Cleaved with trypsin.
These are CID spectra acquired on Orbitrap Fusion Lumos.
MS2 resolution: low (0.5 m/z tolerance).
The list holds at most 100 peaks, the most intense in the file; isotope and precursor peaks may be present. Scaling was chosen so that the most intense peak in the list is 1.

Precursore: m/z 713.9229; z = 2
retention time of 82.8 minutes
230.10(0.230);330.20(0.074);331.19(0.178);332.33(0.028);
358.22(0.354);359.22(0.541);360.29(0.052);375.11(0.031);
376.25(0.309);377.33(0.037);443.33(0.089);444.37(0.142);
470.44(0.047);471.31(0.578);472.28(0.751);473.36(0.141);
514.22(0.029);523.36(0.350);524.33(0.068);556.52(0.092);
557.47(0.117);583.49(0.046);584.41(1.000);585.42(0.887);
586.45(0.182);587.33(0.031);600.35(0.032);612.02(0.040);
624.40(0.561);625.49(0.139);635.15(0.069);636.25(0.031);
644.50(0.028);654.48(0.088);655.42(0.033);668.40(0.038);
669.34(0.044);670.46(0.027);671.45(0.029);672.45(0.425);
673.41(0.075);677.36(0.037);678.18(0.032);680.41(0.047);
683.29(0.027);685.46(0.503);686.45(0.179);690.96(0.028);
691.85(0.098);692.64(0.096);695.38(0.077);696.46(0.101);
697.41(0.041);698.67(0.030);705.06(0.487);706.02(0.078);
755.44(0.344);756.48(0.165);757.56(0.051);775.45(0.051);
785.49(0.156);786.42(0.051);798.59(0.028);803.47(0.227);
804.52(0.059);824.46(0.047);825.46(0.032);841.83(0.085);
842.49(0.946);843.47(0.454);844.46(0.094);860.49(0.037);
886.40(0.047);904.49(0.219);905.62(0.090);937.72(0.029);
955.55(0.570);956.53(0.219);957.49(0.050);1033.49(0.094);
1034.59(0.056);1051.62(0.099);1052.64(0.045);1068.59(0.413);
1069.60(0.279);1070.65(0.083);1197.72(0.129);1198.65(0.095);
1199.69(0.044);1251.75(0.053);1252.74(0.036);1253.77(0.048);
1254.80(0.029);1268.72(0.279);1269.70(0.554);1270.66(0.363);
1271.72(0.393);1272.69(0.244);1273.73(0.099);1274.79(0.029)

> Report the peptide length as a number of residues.
Length: 8 residues.

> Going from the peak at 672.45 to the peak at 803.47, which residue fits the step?
That is a gap of 131.02, so it matches methionine (M) (residue mass 131.04).

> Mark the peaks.
331.19 -> a1, 358.22 -> y1-H2O, 359.22 -> b1, 360.29 -> b1 isotope, 376.25 -> y1, 377.33 -> y1 isotope, 444.37 -> a2, 472.28 -> b2, 473.36 -> b2 isotope, 523.36 -> y2, 524.33 -> y2 isotope, 557.47 -> a3, 624.40 -> y3, 625.49 -> y3 isotope, 654.48 -> b4-H2O, 655.42 -> b4-H2O isotope, 672.45 -> b4, 673.41 -> b4 isotope, 705.06 -> precursor-H2O++, 755.44 -> y4, 756.48 -> y4 isotope, 775.45 -> a5, 785.49 -> b5-H2O, 786.42 -> b5-H2O isotope, 803.47 -> b5, 804.52 -> b5 isotope, 824.46 -> y5-H2O, 842.49 -> y5, 843.47 -> y5 isotope, 886.40 -> b6-H2O, 904.49 -> b6, 905.62 -> b6 isotope, 955.55 -> y6, 956.53 -> y6 isotope, 1033.49 -> b7-H2O, 1034.59 -> b7-H2O isotope, 1051.62 -> b7, 1052.64 -> b7 isotope, 1068.59 -> y7, 1069.60 -> y7 isotope

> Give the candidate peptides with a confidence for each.
[TMT6plex]-ELLSMTFK[TMT6plex]
Match probability: 99%

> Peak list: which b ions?
b1, b2, b4, b5, b6 and b7.

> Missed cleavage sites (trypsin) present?
Missed sites: 0.

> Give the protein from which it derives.
histidine kinase (Synpcc7942_1014, Q31PH5), residues 817 to 824 (other genes whose proteins hold it: 1).

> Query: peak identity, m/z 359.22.
The ion b1 accounts for m/z 359.22: the first residue (E), charge 1+.